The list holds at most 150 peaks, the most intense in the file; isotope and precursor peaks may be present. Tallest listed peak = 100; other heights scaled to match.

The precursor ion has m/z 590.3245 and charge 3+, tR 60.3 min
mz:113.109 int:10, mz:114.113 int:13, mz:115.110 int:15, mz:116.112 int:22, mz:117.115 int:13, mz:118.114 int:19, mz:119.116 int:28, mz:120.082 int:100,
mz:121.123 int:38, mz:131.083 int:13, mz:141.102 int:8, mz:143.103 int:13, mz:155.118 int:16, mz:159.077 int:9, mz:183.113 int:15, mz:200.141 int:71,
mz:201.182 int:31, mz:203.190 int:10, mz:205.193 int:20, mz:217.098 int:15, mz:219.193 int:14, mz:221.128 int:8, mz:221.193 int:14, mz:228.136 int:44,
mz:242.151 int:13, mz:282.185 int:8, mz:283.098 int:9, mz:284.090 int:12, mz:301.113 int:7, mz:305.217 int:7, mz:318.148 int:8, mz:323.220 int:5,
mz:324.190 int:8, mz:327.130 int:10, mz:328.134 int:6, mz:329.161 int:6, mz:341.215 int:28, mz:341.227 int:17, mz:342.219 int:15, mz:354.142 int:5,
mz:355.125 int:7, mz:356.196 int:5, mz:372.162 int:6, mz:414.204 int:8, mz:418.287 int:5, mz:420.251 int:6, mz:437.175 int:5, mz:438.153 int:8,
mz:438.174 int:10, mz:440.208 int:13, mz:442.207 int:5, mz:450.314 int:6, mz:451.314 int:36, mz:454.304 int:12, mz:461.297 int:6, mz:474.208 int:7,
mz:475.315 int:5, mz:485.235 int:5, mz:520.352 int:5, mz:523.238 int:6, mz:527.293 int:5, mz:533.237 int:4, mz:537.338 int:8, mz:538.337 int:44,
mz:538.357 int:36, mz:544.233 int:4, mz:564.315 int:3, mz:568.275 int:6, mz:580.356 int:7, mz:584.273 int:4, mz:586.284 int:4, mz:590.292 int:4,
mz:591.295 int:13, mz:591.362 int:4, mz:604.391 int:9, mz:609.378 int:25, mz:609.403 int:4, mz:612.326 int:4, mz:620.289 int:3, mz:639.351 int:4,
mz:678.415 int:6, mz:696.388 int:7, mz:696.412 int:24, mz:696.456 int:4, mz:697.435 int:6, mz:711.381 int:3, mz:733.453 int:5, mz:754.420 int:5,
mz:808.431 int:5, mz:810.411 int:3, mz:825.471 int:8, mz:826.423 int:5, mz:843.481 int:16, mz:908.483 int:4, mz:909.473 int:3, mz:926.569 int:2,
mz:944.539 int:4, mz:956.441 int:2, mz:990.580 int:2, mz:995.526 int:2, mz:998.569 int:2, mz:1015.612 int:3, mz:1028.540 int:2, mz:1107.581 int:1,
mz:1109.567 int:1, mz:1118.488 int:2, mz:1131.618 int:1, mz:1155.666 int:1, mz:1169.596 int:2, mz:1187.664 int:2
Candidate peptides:
- NLILQGDATFSASK[iTRAQ8plex] - 99%
Modified residues: an iTRAQ 8-plex tag on K14 | Precursor error: -8.9 ppm | Intensity explained: 41% | Neutral mass: 1767.952 Da | Residues the ladder does not order: N1-L2, Q5-D7
Fragment assignments: 113.109 reporter, 114.113 reporter, 115.110 reporter, 116.112 reporter, 117.115 reporter, 118.114 reporter, 119.116 reporter, 121.123 reporter, 200.141 a(2), 228.136 b(2), 301.113 internal QGD, 324.190 b(3)-NH3, 341.215 b(3), 451.314 y(1), 454.304 b(4), 538.357 y(2), 609.378 y(3), 678.415 y(4)-H2O, 696.412 y(4), 754.420 b(7), 808.431 b(8)-NH3, 825.471 y(5)-H2O, 843.481 y(5), 908.483 b(9)-H2O, 909.473 b(9)-NH3, 944.539 y(6), 1169.596 y(9)-H2O

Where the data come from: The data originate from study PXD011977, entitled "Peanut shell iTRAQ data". Sample origin: Arachis hypogaea. Conditions of this sample: run type: fraction series; material: shell; extract: high-pH reversed-phase peptide fraction; itraq channels: mixed treatment conditions. Digestion protease: trypsin. These spectra were measured on TripleTOF 5600.